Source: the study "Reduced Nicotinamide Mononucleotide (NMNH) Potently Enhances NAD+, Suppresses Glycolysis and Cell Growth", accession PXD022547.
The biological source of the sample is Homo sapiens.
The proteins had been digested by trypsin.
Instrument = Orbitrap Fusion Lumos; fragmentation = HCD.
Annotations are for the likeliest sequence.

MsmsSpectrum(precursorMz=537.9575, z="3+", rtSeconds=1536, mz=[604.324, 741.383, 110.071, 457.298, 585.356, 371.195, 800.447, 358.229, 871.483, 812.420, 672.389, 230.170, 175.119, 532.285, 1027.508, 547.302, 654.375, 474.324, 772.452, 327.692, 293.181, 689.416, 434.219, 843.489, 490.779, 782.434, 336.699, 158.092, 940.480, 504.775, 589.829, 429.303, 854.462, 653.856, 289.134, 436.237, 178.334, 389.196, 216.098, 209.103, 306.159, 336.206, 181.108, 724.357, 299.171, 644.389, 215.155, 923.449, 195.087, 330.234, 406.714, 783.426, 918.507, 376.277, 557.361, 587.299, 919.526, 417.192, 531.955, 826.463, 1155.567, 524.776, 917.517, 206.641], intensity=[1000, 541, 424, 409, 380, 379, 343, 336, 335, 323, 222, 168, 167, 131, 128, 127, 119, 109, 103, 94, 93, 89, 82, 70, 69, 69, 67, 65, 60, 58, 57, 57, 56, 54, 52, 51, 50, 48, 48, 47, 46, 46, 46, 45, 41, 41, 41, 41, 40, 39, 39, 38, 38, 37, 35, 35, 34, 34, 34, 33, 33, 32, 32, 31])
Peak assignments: 175.119: y1, 306.159: y2, 434.219: y3, 547.302: y4, 604.324: y5, 741.383: y6, 371.195: y6^2, 812.420: y7, 406.714: y7^2, 940.480: y8, 1027.508: y9, 1155.567: y10, 358.229: b1, 457.298: b2, 585.356: b3, 672.389: b4, 800.447: b5, 871.483: b6, 504.775: b7^2, 589.829: b9^2, 653.856: b10^2, 158.092: y1-NH3, 289.134: y2-NH3, 417.192: y3-NH3, 587.299: y5-NH3, 724.357: y6-NH3, 923.449: y8-NH3, 654.375: b4-H2O, 782.434: b5-H2O, 783.426: b5-NH3, 854.462: b6-NH3, 524.776: b8-NH3^2, 330.234: a1, 429.303: a2, 557.361: a3, 644.389: a4, 772.452: a5, 843.489: a6, 531.955: prec-H2O^3, 532.285: prec-NH3^3, 181.108: internal AH-CO, 195.087: internal HG, 209.103: internal AH, 216.098: internal QS, 299.171: internal GLQ, 110.071: imm(H), 230.170: cleaved tag
Ranking:
1) [+229.1629]-QVQSQAHGLQMR 99%
PTMs: a TMT 6/10/11-plex tag on the N-terminus | Theoretical neutral mass: 1610.8514 Da | Mass error: -0.5 ppm | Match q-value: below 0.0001